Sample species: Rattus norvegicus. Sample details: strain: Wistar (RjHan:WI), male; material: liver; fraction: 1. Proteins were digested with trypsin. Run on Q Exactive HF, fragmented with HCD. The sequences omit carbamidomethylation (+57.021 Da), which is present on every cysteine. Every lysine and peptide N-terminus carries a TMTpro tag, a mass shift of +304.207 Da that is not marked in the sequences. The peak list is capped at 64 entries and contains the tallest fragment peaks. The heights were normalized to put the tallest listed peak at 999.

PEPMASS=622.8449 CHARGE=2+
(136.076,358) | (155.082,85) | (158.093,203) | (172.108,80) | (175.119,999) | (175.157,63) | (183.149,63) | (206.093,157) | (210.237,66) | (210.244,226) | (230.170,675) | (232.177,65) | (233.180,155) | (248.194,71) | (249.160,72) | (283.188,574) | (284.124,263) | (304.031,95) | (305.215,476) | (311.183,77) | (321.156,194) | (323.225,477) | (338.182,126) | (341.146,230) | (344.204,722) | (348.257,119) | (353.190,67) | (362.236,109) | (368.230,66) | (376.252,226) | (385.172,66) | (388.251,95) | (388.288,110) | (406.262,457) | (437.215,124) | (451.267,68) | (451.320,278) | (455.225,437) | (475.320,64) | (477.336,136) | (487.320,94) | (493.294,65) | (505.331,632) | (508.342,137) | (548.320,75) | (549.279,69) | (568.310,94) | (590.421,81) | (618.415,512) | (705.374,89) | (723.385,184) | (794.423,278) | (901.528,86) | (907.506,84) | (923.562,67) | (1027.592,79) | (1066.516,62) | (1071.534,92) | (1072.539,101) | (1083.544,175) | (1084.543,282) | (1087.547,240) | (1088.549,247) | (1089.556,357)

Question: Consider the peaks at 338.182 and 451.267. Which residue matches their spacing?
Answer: For a gap of 113.085, the match is leucine or isoleucine (L/I), with residue mass 113.084.

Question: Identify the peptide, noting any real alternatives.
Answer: STETALYR, fairly high, 95%

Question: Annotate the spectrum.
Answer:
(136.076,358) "imm Y" | (155.082,85) "unassigned" | (158.093,203) "y1-NH3" | (172.108,80) "unassigned" | (175.119,999) "y1" | (175.157,63) "unassigned" | (183.149,63) "unassigned" | (206.093,157) "unassigned" | (210.237,66) "unassigned" | (210.244,226) "unassigned" | (230.170,675) "unassigned" | (232.177,65) "unassigned" | (233.180,155) "unassigned" | (248.194,71) "unassigned" | (249.160,72) "unassigned" | (283.188,574) "unassigned" | (284.124,263) "unassigned" | (304.031,95) "unassigned" | (305.215,476) "intact tag" | (311.183,77) "unassigned" | (321.156,194) "y2-NH3" | (323.225,477) "unassigned" | (338.182,126) "y2" | (341.146,230) "unassigned" | (344.204,722) "unassigned" | (348.257,119) "unassigned" | (353.190,67) "unassigned" | (362.236,109) "unassigned" | (368.230,66) "unassigned" | (376.252,226) "unassigned" | (385.172,66) "unassigned" | (388.251,95) "unassigned" | (388.288,110) "unassigned" | (406.262,457) "unassigned" | (437.215,124) "unassigned" | (451.267,68) "y3" | (451.320,278) "unassigned" | (455.225,437) "unassigned" | (475.320,64) "unassigned" | (477.336,136) "unassigned" | (487.320,94) "unassigned" | (493.294,65) "b2" | (505.331,632) "unassigned" | (508.342,137) "unassigned" | (548.320,75) "unassigned" | (549.279,69) "unassigned" | (568.310,94) "unassigned" | (590.421,81) "unassigned" | (618.415,512) "unassigned" | (705.374,89) "b4-H2O" | (723.385,184) "b4" | (794.423,278) "b5" | (901.528,86) "unassigned" | (907.506,84) "b6" | (923.562,67) "unassigned" | (1027.592,79) "unassigned" | (1066.516,62) "unassigned" | (1071.534,92) "unassigned" | (1072.539,101) "unassigned" | (1083.544,175) "unassigned" | (1084.543,282) "unassigned" | (1087.547,240) "unassigned" | (1088.549,247) "unassigned" | (1089.556,357) "unassigned"